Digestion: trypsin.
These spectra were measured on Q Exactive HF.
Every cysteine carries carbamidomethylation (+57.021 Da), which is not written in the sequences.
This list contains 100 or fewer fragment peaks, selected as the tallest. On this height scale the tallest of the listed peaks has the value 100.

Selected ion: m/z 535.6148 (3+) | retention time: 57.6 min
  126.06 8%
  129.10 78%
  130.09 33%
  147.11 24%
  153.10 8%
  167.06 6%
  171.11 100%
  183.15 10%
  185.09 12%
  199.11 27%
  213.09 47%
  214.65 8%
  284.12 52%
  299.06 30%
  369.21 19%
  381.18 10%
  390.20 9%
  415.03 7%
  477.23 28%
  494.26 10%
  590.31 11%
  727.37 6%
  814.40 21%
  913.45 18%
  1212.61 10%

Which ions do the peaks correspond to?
{"y1-H2O": 129.10, "y1-NH3": 130.09, "y1": 147.11, "a2": 171.11, "internal-PD-CO": 185.09, "b2": 199.11, "internal-PD": 213.09, "internal-PDA": 284.12, "internal-PPDA": 381.18, "y4": 390.20, "y5": 477.23, "internal-PPDAI": 494.26, "y6": 590.31, "y7": 727.37, "y8": 814.40, "y12": 1212.61}

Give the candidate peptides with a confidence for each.
TPPPDAIVSHLSGGEK
Probability correct: 0.99

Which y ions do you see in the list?
y1, y4, y5, y6, y7, y8 and y12.

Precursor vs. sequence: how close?
The deviation from the calculated m/z of 535.6141 is +1.2 ppm.

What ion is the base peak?
The ion a2 gives the peak at m/z 171.11; it corresponds to the first 2 residues (TP), charge 1+, minus CO.